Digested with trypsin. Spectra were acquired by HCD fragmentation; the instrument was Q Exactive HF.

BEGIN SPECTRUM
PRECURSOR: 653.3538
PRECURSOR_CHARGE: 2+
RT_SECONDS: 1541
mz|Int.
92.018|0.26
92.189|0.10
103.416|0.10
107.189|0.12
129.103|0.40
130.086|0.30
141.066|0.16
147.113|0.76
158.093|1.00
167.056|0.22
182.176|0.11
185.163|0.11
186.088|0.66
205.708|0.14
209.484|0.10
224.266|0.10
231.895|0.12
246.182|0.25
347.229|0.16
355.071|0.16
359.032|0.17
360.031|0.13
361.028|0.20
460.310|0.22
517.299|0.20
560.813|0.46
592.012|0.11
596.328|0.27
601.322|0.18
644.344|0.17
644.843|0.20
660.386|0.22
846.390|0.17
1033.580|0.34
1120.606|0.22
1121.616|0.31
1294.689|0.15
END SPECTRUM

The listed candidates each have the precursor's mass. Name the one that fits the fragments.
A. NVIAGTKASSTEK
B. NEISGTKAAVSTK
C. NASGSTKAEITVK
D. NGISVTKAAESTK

The answer is C, NASGSTKAEITVK. Matched b and y ions by option: 2 for A, 2 for B, 12 for C and 2 for D.

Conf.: secure
Interpreted peaks:
129.103 → y1-H2O
130.086 → y1-NH3
147.113 → y1
158.093 → a2
186.088 → b2
246.182 → y2
347.229 → y3
460.310 → y4
517.299 → y10^2+
560.813 → y11^2+
596.328 → y12^2+
644.344 → parent-H2O^2+
644.843 → parent-NH3^2+
660.386 → y6
846.390 → b9
1033.580 → y10
1120.606 → y11
1121.616 → y11 iso1